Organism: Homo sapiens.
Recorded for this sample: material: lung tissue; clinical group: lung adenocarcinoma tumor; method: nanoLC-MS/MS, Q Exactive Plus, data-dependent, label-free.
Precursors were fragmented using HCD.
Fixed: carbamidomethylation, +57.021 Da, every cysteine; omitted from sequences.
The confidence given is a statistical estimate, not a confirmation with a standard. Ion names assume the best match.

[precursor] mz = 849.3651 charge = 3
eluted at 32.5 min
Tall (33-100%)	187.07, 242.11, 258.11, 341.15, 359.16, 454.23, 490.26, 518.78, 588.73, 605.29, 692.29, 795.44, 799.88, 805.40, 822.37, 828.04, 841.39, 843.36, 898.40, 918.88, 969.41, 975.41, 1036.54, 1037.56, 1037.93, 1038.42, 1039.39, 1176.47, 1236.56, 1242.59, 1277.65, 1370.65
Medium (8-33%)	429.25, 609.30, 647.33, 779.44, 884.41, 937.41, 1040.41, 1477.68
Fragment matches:
828.04	p-CH4SO+++
1037.93	y20++
341.15	b4-H2O+
843.36	p-H2O+++
969.41	y19++
1039.39	y10+
975.41	y10-CH4SO+
490.26	y5+
454.23	b5-H2O+
359.16	b4+
588.73	y11++
187.07	b2+
1370.65	b14+
918.88	y18++
1176.47	y11+
258.11	b3+
1242.59	b13+
605.29	y6+
937.41	y19-CH4SO++
609.30	b6+
Peptide matches: {"DAATLHTSTAMAAQHGM[Oxidation]DDDGTGQK": "90%"}
Formula: C100H160N32O42S2
Calculated monoisotopic mass: 2545.0809 Da
Precursor mass error: -2.9 ppm
Species: Homo sapiens
Precursor neutral mass: 2545.073 Da